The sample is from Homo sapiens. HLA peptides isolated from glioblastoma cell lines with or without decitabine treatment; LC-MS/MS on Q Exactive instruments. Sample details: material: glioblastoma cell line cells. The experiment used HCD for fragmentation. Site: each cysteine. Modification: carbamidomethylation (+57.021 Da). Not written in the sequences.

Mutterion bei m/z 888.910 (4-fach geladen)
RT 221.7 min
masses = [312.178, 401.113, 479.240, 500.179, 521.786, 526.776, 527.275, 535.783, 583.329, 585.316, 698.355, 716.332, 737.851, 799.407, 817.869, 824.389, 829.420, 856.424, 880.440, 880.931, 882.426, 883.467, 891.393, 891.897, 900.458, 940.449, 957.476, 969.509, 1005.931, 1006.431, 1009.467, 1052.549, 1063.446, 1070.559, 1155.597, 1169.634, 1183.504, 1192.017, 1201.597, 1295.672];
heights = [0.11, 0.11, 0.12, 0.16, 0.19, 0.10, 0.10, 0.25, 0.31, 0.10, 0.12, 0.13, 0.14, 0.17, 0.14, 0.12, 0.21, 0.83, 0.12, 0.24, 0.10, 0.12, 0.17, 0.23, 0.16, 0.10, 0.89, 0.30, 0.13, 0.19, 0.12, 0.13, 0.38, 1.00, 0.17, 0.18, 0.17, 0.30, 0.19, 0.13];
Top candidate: TYSHLNIAGLVGSIDNDFCGTDMTIGTDSALHR at M+1 (confidence 80%); else TYSHLNIAGLVGSIDN(+0.98)DFCGTDMTIGTDSALHR (confidence 10%)
Source protein: ATP-dependent 6-phosphofructokinase, liver type (PFKL, P17858); Location: 152-184; Protein's organism: Homo sapiens
Ion assignments under the best match: 312.178 (y2) | 479.240 (b9^2+) | 526.776 (b10-H2O^2+) | 527.275 (b10-NH3^2+) | 535.783 (b10^2+) | 583.329 (y5) | 585.316 (b11^2+) | 698.355 (y6) | 716.332 (b6) | 737.851 (y14^2+) | 799.407 (y7) | 817.869 (y15^2+) | 829.420 (b7) | 856.424 (y8) | 891.393 (y16^2+) | 891.897 (y16^2+ isotope) | 900.458 (b8) | 940.449 (b9-NH3) | 957.476 (b9) | 969.509 (y9) | 1005.931 (y18^2+) | 1006.431 (y18^2+ isotope) | 1052.549 (b10-H2O) | 1063.446 (y19^2+) | 1070.559 (b10) | 1169.634 (b11) | 1183.504 (y22-NH3^2+) | 1192.017 (y22^2+) | 1201.597 (y11) | 1295.672 (b13-H2O)